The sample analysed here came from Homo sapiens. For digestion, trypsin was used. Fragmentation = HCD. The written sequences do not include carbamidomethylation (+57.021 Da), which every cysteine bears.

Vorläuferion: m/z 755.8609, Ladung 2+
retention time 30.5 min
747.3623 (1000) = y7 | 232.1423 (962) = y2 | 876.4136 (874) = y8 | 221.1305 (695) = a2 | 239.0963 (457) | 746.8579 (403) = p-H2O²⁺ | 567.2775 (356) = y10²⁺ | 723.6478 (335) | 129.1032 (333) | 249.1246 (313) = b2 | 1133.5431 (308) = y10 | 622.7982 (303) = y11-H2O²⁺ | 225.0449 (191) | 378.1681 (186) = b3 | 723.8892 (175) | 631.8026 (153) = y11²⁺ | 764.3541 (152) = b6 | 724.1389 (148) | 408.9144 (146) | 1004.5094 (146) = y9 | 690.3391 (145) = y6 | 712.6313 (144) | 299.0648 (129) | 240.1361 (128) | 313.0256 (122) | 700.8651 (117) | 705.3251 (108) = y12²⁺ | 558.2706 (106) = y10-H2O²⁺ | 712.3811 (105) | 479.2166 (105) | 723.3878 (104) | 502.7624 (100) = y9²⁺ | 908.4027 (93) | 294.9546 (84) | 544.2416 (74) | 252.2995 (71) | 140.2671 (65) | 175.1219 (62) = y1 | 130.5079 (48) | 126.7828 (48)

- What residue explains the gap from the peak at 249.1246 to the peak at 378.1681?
  Delta = 129.0435; match: glutamate (E) (residue mass 129.0426).

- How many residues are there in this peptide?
  13 residues in total.

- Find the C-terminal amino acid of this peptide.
  Arginine (R)

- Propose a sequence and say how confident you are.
  1) TFEEKQ[Deamidated]GTEIDGR (prob. 99%)